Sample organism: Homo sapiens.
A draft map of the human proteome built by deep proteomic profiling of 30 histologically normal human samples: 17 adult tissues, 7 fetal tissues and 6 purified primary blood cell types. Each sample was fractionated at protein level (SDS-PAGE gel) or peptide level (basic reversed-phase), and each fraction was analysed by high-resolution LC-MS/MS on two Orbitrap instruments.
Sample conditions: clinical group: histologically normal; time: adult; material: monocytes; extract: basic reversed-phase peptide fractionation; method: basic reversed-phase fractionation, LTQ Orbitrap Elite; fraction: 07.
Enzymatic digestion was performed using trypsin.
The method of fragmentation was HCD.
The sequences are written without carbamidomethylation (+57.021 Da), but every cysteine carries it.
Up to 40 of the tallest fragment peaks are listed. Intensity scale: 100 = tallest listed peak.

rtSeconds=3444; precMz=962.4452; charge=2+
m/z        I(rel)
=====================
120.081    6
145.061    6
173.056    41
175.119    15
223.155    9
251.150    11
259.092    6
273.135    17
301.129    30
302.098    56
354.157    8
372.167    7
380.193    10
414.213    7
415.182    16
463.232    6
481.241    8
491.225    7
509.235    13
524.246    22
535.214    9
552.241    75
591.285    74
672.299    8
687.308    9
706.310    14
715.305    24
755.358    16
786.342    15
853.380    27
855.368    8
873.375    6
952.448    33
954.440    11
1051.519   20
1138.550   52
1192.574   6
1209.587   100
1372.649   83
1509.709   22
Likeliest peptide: [Carbamyl]-EELHYASVVFDSNTNR (high)
Mods: carbamylation on the N-terminus
Formula: C82H122N24O30
Calculated mass: 1922.8759 Da
Matched intensity: 92%
Species: Homo sapiens
Residues the ladder does not order: S12-N15
Peak labels:
120.08	Imm-F
145.06	a1
173.06	b1
175.12	y1
223.16	int. LH-28
251.15	int. LH
273.14	int. HY-28
301.13	int. HY
302.10	b2
372.17	int. HYA
380.19	int. ELH
414.21	int. LHY
415.18	b3
524.25	a4
552.24	b4
591.29	y5
687.31	a5
706.31	y6
715.31	b5
755.36	y13^2+
786.34	b6
853.38	y7
855.37	b7-18
873.38	b7
952.45	y8
954.44	b8-18
1051.52	y9
1138.55	y10
1209.59	y11
1372.65	y12
1509.71	y13